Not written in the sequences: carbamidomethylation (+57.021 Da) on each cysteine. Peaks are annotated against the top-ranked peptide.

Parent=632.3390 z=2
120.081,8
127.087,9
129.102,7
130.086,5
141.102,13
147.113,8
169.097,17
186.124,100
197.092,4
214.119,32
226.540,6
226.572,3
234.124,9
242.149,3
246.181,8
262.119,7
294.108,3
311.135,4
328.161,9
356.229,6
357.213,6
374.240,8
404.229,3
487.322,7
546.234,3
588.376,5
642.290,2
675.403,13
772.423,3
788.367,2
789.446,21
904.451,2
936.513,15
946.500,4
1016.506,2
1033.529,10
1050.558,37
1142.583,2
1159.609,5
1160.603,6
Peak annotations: 120.081 imm F, 129.102 y1-H2O, 130.086 y1-NH3, 147.113 y1, 186.124 a2, 197.092 b2-NH3, 214.119 b2, 234.124 NF-CO internal, 242.149 LQ internal, 246.181 y2, 262.119 NF internal, 311.135 b3-NH3, 328.161 b3, 356.229 y3-H2O, 357.213 y3-NH3, 374.240 y3, 487.322 y4, 588.376 y5, 675.403 y6, 772.423 y7-NH3, 789.446 y7, 936.513 y8, 1033.529 y9-NH3, 1050.558 y9
Proposed sequence: NVNFNSTLQVK
Reliability: 0.99
Molecular formula: C55H90N16O18; Precursor error: +1.2 ppm; Matched intensity: 80%; Backbone bonds with an ion: 9 of 10; Observed mass: 1262.663 Da; Stretches of unproven order: N1-V2

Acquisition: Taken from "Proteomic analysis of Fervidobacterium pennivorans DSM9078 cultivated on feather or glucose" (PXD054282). Species of origin: Fervidobacterium pennivorans DSM 9078. The sample: strain: DSM 9078; genome: CP003260. Digestion enzyme: trypsin. Mass spectrometer: Orbitrap Exploris 480.